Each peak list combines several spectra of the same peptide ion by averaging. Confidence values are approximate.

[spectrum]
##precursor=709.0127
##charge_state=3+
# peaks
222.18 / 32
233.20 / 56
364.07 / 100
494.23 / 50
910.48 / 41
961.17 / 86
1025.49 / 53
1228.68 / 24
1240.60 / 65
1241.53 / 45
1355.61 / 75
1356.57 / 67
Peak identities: 494.23 = a5, 961.17 = y17^2+, 1025.49 = y18-H2O^2+, 1240.60 = y11, 1241.53 = y11 M+1, 1355.61 = y12, 1356.57 = y12 M+1
Sequences that fit:
1. GFGFITFDSEDAVDHVLQK, toss-up, 60%

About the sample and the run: Source organism: Zea mays. Ions fragmented via HCD. The fragment scans are low resolution (about ±0.5 m/z).